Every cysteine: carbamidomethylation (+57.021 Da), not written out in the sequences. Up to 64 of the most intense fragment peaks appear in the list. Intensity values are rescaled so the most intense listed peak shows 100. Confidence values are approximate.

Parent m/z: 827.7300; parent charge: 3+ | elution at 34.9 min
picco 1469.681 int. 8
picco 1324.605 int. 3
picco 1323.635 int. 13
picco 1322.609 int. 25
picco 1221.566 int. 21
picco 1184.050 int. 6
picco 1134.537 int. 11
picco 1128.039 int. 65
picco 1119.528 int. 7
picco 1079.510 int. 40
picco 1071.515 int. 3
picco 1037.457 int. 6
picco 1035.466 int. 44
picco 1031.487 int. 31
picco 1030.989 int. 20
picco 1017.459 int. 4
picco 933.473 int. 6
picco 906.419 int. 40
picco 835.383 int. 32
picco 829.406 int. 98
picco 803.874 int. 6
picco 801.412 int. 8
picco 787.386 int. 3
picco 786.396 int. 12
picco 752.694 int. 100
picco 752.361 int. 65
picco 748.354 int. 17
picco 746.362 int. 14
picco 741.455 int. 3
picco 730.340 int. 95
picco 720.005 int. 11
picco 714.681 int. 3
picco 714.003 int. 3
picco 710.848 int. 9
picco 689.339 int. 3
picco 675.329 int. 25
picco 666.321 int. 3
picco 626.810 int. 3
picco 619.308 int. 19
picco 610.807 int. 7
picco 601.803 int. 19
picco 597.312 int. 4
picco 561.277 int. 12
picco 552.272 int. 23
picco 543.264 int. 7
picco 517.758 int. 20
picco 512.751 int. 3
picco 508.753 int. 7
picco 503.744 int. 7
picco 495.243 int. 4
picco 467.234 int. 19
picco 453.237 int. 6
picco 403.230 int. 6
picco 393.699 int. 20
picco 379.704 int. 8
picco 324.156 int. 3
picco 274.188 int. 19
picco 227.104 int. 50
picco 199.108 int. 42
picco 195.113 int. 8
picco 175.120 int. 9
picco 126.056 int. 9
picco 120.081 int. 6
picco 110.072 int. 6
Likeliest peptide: PEPPPTQQHFTSVEASESEEVR
Assignment confidence: 99%
Modifications: none; Molecular formula: C106H161N29O40; Monoisotopic mass: 2480.1456 Da; Precursor mass error: +9.1 ppm; Share of listed intensity explained: 68%; Bond coverage: 16 of 21; Protein: Calpain small subunit 2 (CAPNS2, Q96L46); Location: 58-79; Taxon: Homo sapiens
Explained peaks: {"immonium H": 110.07, "immonium F": 120.08, "y(1)": 175.12, "internal-PP": 195.11, "a(2)": 199.11, "b(2)": 227.10, "y(2)": 274.19, "b(3)": 324.16, "y(3)": 403.23, "b(6)": 619.31, "internal-PPTQQH": 689.34, "y(19) 3+": 720.01, "b(7)-NH3": 730.34, "y(6)": 748.35, "y(20) 3+": 752.36, "y(20) 3+ 13C": 752.69, "y(14) 2+": 803.87, "y(7)": 835.38, "y(8)": 906.42, "y(9)-H2O": 1017.46, "y(18) 2+": 1030.99, "y(18) 2+ 13C": 1031.49, "y(9)": 1035.47, "y(19) 2+": 1079.51, "y(20)-NH3 2+": 1119.53, "y(20) 2+": 1128.04, "y(10)": 1134.54, "y(21)-NH3 2+": 1184.05, "y(11)": 1221.57, "y(12)": 1322.61, "y(13)": 1469.68}

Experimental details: Sample origin: Homo sapiens. Fragmentation used: HCD.